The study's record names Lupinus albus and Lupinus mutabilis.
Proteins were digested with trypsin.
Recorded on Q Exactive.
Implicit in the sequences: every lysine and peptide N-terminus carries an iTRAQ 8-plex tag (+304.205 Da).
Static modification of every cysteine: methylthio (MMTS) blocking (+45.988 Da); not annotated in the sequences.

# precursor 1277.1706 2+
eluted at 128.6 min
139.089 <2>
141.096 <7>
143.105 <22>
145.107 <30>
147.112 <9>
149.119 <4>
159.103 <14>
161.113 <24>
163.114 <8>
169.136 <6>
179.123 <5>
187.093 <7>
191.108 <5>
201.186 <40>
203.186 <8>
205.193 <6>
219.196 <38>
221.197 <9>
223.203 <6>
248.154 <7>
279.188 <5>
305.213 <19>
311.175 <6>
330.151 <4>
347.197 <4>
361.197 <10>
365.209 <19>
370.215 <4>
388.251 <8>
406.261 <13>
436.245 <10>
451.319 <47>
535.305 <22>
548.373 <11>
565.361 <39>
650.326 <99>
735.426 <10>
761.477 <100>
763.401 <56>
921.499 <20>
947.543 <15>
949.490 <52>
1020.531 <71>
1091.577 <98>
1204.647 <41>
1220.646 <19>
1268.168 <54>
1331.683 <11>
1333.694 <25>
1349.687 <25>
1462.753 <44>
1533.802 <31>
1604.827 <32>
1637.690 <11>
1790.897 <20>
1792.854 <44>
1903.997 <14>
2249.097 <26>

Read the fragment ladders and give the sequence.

The precursor m/z of 1277.1706 at charge 2+ translates to a neutral mass of 2552.327 Da.

y ions in order from the C-terminus, measured from water plus a proton (19.018):
y1 451.319: +432.301 = K(+304.21)
y2 565.361: +114.042 = N
y4 761.477: +196.116 = a gap consistent with P + V
y 947.543: +186.066 = a gap consistent with W, or A + D, or E + G
y 1220.646: +273.103 = a gap consistent with S + W
y 1349.687: +129.041 = E
y 1533.802: +184.115 = a gap consistent with A + L/I
y 1604.827: +71.025 = A
y 1790.897: +186.070 = W
y 1903.997: +113.100 = L/I
Gap from the last y ion to MH+: 649.34 = a gap that this step does not resolve

b-ion series, N-terminus onward, starting at 1.007 (a proton):
b1 406.261: +405.254 = T with the terminal +304.21
b2 535.305: +129.044 = E
b3 650.326: +115.021 = D
b4 763.401: +113.075 = L/I
b5 949.490: +186.089 = W
b6 1020.531: +71.041 = A
b7 1091.577: +71.046 = A
b8 1204.647: +113.070 = L/I
b9 1333.694: +129.047 = E
b10 1462.753: +129.059 = E
b 1792.854: +330.101 = a gap that this step does not resolve

Joining the ladders at b 1462.753 and y 947.543: 144.05 = a gap consistent with G + S

So far the sequence reads TEDLWAALEE[144.05][186.066][196.116]NK, with masses in place of the unread parts. L stands for leucine or isoleucine, which have the same mass.

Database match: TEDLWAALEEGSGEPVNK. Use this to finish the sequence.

144.05 = GS (calculated 144.053)
186.066 = GE (calculated 186.064)
196.116 = PV (calculated 196.121)
The peptide's calculated mass is 2552.322 Da.

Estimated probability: 0.99
Annotation:
451.32,y1
565.36,y2
761.48,y4
947.54,y6
1220.65,y9
1349.69,y10
1533.80,y12
1604.83,y13
1790.90,y14
1904.00,y15
406.26,b1
535.31,b2
650.33,b3
763.40,b4
949.49,b5
1020.53,b6
1091.58,b7
1204.65,b8
1333.69,b9
1462.75,b10
1792.85,b14
1331.68,y10-H2O
921.50,a5
1268.17,precursor-H2O²⁺
305.21,intact tag